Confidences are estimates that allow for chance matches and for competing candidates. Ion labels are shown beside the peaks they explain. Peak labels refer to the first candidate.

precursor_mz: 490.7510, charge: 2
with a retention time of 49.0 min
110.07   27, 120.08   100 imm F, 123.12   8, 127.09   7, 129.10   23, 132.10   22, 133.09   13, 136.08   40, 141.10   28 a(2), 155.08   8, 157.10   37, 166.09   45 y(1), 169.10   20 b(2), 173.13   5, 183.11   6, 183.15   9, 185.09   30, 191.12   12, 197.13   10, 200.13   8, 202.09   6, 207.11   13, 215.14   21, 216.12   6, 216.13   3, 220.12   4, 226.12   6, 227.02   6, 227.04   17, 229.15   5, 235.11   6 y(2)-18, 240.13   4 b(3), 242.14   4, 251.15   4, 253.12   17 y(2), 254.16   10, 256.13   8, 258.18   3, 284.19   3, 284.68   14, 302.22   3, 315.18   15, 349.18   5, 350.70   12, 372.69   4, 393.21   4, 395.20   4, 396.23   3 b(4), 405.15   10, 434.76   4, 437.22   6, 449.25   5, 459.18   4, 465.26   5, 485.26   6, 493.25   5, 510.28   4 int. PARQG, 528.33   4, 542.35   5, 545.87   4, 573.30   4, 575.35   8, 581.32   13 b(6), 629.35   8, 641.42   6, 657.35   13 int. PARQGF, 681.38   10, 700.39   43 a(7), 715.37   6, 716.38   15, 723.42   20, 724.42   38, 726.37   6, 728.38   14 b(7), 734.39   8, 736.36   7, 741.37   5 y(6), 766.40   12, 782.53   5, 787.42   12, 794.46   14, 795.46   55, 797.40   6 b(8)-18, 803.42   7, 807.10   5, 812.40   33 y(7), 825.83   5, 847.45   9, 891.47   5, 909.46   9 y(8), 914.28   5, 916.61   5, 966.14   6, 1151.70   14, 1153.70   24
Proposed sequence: APARQGFSF (99%)
Formula: C45H65N13O12 | Theoretical neutral mass: 979.4876 Da | Matched intensity: 31% | Bonds covered: 7 of 8 | Neutral mass: 979.487 Da

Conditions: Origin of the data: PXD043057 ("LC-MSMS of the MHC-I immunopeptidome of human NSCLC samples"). Sample from Homo sapiens. The sample: material: lung tumor tissue; clinical group: non-small cell lung carcinoma; extract: MHC class I immunoprecipitation (W6/32), eluted peptides. Digestion enzyme: none used. The experiment used orbitrap as its mass spectrometer.